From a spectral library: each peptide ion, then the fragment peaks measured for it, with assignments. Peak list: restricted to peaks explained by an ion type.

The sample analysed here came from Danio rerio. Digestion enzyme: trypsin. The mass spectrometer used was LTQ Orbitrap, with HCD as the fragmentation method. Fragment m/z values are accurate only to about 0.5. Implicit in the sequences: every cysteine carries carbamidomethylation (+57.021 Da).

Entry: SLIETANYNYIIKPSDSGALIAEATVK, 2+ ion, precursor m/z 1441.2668
129.08 9 y1-H2O
201.13 14 b2
228.21 7 y2-H2O
347.22 14 y3
418.20 27 y4
443.21 16 b4
526.33 18 b5-H2O
615.43 17 b6
618.28 23 y6
1059.63 26 y11
1060.57 15 y11 M+1
1067.06 32 b20-H2O²⁺
1160.70 100 y22-H2O²⁺
1169.51 16 b10
1265.62 12 b11-NH3
1284.69 11 y24²⁺
1358.78 54 y14
1486.61 24 y15
1599.85 13 y16
1822.87 5 b16
1875.98 5 y18
Confidence: 99%

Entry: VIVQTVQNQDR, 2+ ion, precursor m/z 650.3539
175.09 12 y1
185.14 70 a2
213.17 87 b2
312.20 10 b3
485.78 32 y8-H2O²⁺
532.25 27 y4
544.27 12 y9²⁺
660.26 38 y5
661.30 10 y5 M+1
759.43 38 y6
860.37 100 y7
861.45 26 y7 M+1
970.54 8 y8-H2O
971.40 25 y8-NH3
988.49 70 y8
989.40 29 y8 M+1
1069.49 4 y9-H2O
1070.49 8 y9-NH3
1087.49 78 y9
1088.46 21 y9 M+1
1200.59 3 y10
1201.39 1 y10 M+1
Confidence: 99%

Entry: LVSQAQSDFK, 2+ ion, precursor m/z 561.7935
129.15 10 y1-H2O
147.16 7 y1
185.12 72 a2
213.20 25 b2
294.21 13 y2
624.28 7 y5
695.28 22 y6
696.46 10 y6 M+1
806.46 7 y7-NH3
823.48 12 y7
910.40 100 y8
911.36 35 y8 M+1
992.54 3 y9-NH3
1009.54 14 y9
1010.39 4 y9 M+1
Confidence: 99%

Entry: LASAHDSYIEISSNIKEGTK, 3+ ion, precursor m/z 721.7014
129.13 100 y1-H2O
156.97 20 a2
185.11 19 b2
272.12 24 b3
305.12 19 y3
343.13 18 b4
544.02 52 b10²⁺
631.44 16 y17³⁺
675.18 34 y6
682.32 19 b7
772.38 25 y7-NH3
827.33 30 b8-H2O
845.38 70 b8
876.42 27 y8
902.12 28 y16-H2O²⁺
946.45 33 y17²⁺
958.78 31 b18²⁺
963.45 42 y9
1076.46 27 y10
1087.54 47 b10
1205.47 16 y11
1550.78 11 y14-H2O
Confidence: 99%

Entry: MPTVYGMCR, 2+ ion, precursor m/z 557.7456
201.17 16 a2
229.08 11 b2
312.20 11 b3-H2O
318.17 4 y2-NH3
330.15 17 b3
335.19 5 y2
411.15 10 b4-H2O
429.13 6 b4
492.29 63 y8²⁺
523.22 39 y4
524.19 9 y4 M+1
548.99 13 precursor-H2O²⁺
669.22 4 y5-NH3
686.24 100 y5
687.19 30 y5 M+1
785.35 45 y6
786.27 18 y6 M+1
886.35 74 y7
887.32 25 y7 M+1
966.33 3 y8-NH3
983.41 45 y8
984.41 17 y8 M+1
Confidence: 99%